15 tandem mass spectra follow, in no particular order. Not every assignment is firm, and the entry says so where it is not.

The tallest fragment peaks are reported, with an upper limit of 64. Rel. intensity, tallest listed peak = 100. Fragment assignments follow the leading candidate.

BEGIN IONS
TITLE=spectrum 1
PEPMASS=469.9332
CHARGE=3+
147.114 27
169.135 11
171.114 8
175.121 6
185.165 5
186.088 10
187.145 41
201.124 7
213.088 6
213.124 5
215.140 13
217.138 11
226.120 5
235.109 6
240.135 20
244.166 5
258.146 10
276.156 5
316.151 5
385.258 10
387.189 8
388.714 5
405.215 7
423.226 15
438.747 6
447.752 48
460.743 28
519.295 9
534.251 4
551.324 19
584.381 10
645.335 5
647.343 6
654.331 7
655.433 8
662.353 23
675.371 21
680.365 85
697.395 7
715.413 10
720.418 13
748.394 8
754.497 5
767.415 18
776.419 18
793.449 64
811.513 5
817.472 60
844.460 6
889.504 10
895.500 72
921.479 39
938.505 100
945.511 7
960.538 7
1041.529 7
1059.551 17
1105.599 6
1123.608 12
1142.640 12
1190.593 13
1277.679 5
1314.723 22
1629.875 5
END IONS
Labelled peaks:
mz,ion
147.114,y1
675.371,y6
776.419,y7
1123.608,y10
889.504,y8
715.413,b6-H2O
519.295,b4
960.538,y9
1105.599,y10-H2O
1277.679,y11-NH3
388.714,y7 2+
Peptide call: LK(carb)YALTGDEVKK
Chance of being right: 30%
Alternative assignments: (carb)-LKYALTGDEVKK - 5%
The peaks do not settle the modification site.

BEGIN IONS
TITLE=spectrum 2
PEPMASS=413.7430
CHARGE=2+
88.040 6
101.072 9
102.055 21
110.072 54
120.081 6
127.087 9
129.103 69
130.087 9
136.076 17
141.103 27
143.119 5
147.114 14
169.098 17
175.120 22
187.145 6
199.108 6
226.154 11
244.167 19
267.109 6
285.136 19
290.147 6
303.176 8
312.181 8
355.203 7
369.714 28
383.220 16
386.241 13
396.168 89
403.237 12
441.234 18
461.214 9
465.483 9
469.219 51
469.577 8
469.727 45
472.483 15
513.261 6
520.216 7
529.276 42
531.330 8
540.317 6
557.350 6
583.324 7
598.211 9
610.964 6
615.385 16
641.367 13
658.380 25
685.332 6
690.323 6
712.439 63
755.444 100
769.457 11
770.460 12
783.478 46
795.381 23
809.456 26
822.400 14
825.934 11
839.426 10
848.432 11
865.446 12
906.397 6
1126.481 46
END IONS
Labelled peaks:
mz,ion
755.444,y7
129.103,y1-H2O
369.714,y7-NH3 2+
141.103,a2
244.167,y2
169.098,b2
147.114,y1
641.367,y6-NH3
386.241,y4
226.154,y2-H2O
130.087,y1-NH3
583.324,b6
540.317,y5-NH3
Peptide call: APTK(carb)AAPK
Chance of being right: 90%
Alternative assignments: none

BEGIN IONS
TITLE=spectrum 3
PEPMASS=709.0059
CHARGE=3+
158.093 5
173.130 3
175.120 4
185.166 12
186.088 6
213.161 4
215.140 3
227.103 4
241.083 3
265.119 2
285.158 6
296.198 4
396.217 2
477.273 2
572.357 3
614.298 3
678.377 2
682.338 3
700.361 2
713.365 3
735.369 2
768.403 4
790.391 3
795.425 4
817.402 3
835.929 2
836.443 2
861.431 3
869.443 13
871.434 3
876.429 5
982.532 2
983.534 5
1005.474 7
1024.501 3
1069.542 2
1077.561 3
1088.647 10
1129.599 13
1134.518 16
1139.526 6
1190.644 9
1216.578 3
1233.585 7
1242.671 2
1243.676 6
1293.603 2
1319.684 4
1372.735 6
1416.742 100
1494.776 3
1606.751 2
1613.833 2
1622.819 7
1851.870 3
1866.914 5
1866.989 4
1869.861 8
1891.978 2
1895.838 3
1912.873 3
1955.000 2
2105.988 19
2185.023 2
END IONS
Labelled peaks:
mz,ion
185.166,a2
1139.526,y9
213.161,b2
790.391,y6
1912.873,y15
861.431,y7
1024.501,y8
1895.838,y15-NH3
1606.751,y13-NH3
1293.603,y10-NH3
Peptide call: VIEC(cam)DVVK(carb)DYAFVHMEK
Chance of being right: 35%
Alternative assignments: none

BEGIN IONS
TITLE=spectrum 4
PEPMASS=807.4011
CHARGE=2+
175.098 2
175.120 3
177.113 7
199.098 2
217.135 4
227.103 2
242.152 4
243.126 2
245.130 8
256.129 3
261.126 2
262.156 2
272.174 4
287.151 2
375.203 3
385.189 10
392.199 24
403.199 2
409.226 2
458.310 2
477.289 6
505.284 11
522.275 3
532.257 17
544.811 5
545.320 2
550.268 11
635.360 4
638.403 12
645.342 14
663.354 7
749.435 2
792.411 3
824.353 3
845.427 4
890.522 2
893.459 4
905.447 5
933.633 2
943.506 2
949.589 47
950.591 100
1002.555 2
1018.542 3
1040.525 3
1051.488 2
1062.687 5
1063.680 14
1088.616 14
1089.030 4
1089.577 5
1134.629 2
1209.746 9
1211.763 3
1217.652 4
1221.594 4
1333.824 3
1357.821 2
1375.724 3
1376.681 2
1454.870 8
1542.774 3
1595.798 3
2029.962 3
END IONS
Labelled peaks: nothing assigned
Peptide call: no reliable match

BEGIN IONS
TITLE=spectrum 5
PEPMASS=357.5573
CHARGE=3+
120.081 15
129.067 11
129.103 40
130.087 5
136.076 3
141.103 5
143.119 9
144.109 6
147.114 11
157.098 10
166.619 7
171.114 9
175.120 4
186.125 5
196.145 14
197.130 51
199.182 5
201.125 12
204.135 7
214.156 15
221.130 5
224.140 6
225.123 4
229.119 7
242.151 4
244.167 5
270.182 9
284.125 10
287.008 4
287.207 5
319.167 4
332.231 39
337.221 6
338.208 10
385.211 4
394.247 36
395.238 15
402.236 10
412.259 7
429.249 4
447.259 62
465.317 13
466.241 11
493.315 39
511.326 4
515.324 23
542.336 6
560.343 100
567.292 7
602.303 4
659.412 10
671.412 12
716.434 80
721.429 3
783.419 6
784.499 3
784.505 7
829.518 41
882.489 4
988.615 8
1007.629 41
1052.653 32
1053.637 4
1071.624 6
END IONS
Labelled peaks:
mz,ion
560.343,y4
716.434,y6
447.259,y3
829.518,y7
129.103,y1-H2O
493.315,b5-H2O
332.231,y2
394.247,b4-H2O
214.156,a2
201.125,internal-ID-CO
147.114,y1
659.412,y5
157.098,internal-GV
338.208,b3-NH3
171.114,internal-LG
270.182,internal-LGV
143.119,internal-LG-CO
412.259,b4
229.119,internal-ID
166.619,y2 2+
224.140,b2-H2O
542.336,y4-H2O
130.087,y1-NH3
511.326,b5
225.123,b2-NH3
429.249,y3-H2O
242.151,b2
385.211,internal-GVID
721.429,b7-H2O
Peptide call: QILGVIDK(cam)K
Chance of being right: 75%
Alternative assignments: none

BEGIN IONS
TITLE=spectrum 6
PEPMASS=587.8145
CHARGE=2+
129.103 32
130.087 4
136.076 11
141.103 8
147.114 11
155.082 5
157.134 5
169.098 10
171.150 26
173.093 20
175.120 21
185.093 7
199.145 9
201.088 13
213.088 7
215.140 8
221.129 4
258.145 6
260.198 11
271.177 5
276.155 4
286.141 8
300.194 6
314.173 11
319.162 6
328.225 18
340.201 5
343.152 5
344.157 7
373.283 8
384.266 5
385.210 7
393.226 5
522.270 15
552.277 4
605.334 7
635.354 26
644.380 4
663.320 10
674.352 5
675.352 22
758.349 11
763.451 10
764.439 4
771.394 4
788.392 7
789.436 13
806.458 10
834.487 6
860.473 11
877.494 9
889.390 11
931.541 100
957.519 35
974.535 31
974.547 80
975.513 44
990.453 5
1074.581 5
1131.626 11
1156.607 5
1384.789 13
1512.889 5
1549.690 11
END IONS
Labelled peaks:
mz,ion
974.547,y8
957.519,y8-NH3
635.354,y5
175.120,y1
173.093,a2
522.270,y4
201.088,b2
789.436,y6-NH3
860.473,y7-NH3
314.173,internal-IEA
806.458,y6
877.494,y7
393.226,y3
340.201,internal-PAK(carb)
Peptide call: AEPAK(carb)IEAFR
Chance of being right: 90%
Alternative assignments: none

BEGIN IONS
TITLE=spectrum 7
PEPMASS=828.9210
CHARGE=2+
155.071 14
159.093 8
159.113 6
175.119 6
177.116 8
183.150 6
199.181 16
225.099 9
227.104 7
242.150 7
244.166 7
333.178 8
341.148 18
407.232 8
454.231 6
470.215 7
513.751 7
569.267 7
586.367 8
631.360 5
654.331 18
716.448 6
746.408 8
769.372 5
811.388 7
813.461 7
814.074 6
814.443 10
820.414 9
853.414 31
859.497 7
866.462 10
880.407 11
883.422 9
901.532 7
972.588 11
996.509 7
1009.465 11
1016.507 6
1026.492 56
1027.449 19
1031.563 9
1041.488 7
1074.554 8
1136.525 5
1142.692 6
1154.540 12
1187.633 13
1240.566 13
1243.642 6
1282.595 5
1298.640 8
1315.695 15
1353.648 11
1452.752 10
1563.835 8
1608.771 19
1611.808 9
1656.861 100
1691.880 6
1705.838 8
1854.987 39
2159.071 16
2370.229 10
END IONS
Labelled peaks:
mz,ion
1315.695,y11
1187.633,y10
1154.540,b9
1452.752,y12
820.414,parent-NH3 2+
1298.640,y11-NH3
1074.554,y9
569.267,b9-NH3 2+
470.215,b3
175.119,y1
1136.525,b9-H2O
1282.595,b10
Peptide call: (cam)-FHQLDIDDLQSIR
Chance of being right: 25%
Alternative assignments: FH(cam)QLDIDDLQSIR - 10%
The peaks do not settle the modification site.

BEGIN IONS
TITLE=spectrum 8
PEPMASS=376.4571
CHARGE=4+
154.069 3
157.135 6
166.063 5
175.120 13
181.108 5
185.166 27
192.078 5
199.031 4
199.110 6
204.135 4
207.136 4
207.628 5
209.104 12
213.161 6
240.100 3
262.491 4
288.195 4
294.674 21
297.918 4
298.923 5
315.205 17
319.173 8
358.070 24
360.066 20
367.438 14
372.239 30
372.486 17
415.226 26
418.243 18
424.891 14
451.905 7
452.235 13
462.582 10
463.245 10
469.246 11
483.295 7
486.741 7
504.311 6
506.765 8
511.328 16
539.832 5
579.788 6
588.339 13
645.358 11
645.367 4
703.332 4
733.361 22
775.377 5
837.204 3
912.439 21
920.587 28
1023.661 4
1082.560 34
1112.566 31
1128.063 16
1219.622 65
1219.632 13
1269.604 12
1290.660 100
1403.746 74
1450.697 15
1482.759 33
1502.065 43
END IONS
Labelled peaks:
mz,ion
1290.660,y12
1403.746,y13
1219.622,y11
1082.560,y10
185.166,a2
294.674,y6 2+
588.339,y6
213.161,b2
Peptide call: VIAHGK(cam)DHPTAATK
Chance of being right: 15%
Alternative assignments: VIAHGKDH(cam)PTAATK - 15%
The peaks do not settle the modification site.

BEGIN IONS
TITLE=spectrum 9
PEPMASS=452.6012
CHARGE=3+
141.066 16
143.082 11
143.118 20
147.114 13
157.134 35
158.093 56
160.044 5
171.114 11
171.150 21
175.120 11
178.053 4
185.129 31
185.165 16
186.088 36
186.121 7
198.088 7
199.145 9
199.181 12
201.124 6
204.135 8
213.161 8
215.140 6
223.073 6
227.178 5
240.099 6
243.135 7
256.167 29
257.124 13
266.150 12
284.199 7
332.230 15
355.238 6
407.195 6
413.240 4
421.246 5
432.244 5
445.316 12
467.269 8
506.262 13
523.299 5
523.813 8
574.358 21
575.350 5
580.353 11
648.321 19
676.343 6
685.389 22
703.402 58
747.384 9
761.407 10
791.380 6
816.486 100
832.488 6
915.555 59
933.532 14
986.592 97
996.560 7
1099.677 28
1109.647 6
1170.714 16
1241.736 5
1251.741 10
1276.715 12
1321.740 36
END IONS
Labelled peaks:
mz,ion
816.486,y6
986.592,y8
915.555,y7
703.402,y5
158.093,a2
186.088,b2
157.134,internal-AI-CO
185.129,internal-AI
256.167,internal-AAI
1099.677,y9
685.389,y5-H2O
574.358,y4
143.118,internal-AV-CO
1170.714,y10
185.165,internal-VL-CO
332.230,y2
257.124,b3
147.114,y1
445.316,y3
171.114,internal-AV
143.082,internal-AA
213.161,internal-VL
284.199,internal-IAV
243.135,internal-LE
240.099,b3-NH3
215.140,internal-LE-CO
355.238,internal-AIAV
413.240,internal-AVLE
Peptide call: NAAIAVLEELK(cam)K
Chance of being right: 70%
Alternative assignments: NAAIAVLEELKK(cam) - 5%
The peaks do not settle the modification site.

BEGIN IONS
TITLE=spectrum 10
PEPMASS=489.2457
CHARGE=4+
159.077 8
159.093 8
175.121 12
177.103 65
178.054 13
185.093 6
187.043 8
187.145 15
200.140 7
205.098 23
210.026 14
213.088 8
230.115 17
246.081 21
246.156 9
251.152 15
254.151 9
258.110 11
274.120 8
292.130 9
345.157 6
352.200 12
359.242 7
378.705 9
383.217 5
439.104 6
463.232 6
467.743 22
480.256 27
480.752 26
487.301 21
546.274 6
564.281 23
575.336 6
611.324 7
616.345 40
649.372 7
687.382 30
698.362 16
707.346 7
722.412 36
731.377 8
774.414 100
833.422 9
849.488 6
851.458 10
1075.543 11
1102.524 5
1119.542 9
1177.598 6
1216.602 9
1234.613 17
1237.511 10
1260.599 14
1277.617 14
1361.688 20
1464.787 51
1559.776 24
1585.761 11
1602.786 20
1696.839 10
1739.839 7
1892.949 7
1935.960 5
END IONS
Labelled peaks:
mz,ion
564.281,b5
1602.786,y13
187.145,a2
1260.599,y10-NH3
1277.617,y10
352.200,b3
1585.761,y13-NH3
1119.542,y8
833.422,y6
159.093,Imm-W
1739.839,y14
546.274,b5-H2O
1102.524,y8-NH3
Peptide call: TLHPDLGTDK(carb)DKEQWK
Chance of being right: 30%
Alternative assignments: none

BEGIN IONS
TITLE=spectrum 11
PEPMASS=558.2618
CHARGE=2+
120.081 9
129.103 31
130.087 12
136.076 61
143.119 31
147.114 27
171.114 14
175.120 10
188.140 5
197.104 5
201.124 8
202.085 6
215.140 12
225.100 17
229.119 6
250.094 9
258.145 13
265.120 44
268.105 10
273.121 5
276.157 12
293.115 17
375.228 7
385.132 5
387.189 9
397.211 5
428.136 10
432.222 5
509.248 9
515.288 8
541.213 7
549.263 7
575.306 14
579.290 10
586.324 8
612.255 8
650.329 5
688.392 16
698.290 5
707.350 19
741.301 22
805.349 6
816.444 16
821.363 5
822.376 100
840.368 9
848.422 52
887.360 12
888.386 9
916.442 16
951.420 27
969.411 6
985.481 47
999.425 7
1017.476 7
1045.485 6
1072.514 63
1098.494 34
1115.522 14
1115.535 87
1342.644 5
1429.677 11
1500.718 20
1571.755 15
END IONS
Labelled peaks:
mz,ion
848.422,y7
985.481,y8
129.103,y1-H2O
147.114,y1
741.301,b6
688.392,y6
575.306,y5
1115.522,parent
258.145,y2-H2O
130.087,y1-NH3
276.157,y2
428.136,b3
268.105,b2
840.368,b7
250.094,b2-H2O
612.255,b5
375.228,y3
549.263,parent-H2O 2+
969.411,b8
Peptide call: (carb)-SHC(cam)IAEVEK
Chance of being right: 85%
Alternative assignments: none

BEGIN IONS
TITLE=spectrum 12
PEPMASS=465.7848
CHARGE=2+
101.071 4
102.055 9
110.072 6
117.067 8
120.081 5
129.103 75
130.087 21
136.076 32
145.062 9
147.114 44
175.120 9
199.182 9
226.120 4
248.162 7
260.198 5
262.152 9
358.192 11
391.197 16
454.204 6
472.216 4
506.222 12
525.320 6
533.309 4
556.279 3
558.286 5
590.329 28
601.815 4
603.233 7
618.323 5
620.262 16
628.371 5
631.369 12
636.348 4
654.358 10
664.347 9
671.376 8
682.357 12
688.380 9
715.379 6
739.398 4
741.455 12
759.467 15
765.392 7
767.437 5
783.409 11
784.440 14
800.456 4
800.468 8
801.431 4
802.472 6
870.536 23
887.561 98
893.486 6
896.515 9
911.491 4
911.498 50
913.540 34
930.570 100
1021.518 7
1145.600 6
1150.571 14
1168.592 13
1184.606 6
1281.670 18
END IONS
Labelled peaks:
mz,ion
930.570,parent
129.103,y1-H2O
147.114,y1
130.087,y1-NH3
759.467,y6
631.369,y5
741.455,y6-H2O
102.055,Imm-E
671.376,b5
260.198,y2
558.286,b4
767.437,b6-NH3
Peptide call: K(carb)KEELLK
Chance of being right: 35%
Alternative assignments: none

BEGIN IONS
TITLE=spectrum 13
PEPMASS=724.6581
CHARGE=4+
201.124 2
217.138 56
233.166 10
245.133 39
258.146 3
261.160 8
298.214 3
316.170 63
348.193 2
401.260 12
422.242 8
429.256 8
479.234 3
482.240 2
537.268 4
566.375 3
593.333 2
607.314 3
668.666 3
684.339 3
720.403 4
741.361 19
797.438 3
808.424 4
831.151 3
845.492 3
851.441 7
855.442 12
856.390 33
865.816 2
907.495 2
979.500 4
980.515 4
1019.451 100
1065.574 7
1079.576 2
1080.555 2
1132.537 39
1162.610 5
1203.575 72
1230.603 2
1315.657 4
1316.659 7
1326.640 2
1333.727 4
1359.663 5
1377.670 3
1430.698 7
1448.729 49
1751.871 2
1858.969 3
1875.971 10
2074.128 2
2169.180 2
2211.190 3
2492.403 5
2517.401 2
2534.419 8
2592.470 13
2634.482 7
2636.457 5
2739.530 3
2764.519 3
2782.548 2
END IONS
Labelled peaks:
mz,ion
741.361,y6-NH3
855.442,y7
233.166,a2
2534.419,y21
261.160,b2
2634.482,b22
1065.574,y9
720.403,parent-NH3 4+
1333.727,y11
2211.190,y18
845.492,y21 3+
2764.519,y23-H2O
2074.128,y17
482.240,y4
2782.548,y23
2517.401,y21-NH3
Peptide call: IFTPLLHQIELEKPK(carb)PIPYIYGSR
Chance of being right: 30%
Alternative assignments: none

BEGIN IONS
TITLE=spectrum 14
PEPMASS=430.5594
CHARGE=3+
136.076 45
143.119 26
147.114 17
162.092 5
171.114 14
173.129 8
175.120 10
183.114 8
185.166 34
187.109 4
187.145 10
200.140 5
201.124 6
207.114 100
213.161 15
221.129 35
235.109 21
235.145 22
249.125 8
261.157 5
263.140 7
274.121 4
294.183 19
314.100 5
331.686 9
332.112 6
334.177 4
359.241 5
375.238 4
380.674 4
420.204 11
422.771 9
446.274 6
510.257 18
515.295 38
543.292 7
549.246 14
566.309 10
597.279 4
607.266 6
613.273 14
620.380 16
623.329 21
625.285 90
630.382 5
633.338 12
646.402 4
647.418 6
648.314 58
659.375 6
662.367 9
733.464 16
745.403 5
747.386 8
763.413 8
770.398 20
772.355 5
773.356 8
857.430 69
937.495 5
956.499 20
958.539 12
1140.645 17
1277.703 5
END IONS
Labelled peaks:
mz,ion
857.430,y8
136.076,Imm-Y
143.119,a2
623.329,y6
956.499,y9
770.398,y7
147.114,y1
171.114,b2
420.204,internal-GPH(cam)A
566.309,y5
187.109,y2-NH3
334.177,b3
Peptide call: VAYVSFGPH(cam)AGK
Chance of being right: 50%
Alternative assignments: VAYVSFGPHAGK(cam) - 20%
The peaks do not settle the modification site.

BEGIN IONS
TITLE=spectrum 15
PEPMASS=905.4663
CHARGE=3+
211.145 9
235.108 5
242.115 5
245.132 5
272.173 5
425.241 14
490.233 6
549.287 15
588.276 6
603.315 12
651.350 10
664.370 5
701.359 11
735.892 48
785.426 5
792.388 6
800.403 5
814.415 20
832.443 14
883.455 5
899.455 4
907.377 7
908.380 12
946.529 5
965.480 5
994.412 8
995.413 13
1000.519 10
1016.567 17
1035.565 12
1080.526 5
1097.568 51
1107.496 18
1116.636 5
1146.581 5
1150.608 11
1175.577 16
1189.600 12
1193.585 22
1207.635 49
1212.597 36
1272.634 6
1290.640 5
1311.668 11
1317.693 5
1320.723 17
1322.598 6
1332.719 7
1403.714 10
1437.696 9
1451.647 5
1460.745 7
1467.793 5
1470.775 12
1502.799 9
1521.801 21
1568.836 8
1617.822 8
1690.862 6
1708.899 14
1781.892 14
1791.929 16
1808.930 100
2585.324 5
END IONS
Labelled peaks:
mz,ion
1097.568,y10
1212.597,y11
1193.585,b11
1521.801,y14
814.415,y7
1175.577,b11-H2O
549.287,y10 2+
425.241,internal-PLVD
1311.668,y12
651.350,y6
1403.714,b13
1000.519,y9
1502.799,b14
1617.822,b15
1272.634,b12-H2O
1290.640,b12
800.403,b15-H2O 2+
899.455,parent-H2O 3+
Peptide call: IDSIPHLNN(deam)STPLVDPSVYGYGVQK
Chance of being right: 45%
Alternative assignments: IDSIPHLN(deam)NSTPLVDPSVYGYGVQK - 40%
The peaks do not settle the modification site.

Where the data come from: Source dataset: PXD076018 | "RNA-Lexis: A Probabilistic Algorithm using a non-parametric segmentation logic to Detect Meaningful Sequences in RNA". The sample was prepared from Homo sapiens. Protein cleavage by trypsin. Spectra from Orbitrap Exploris 480. Fragment m/z values are singly charged equivalents where a charge could be assigned, and as recorded otherwise.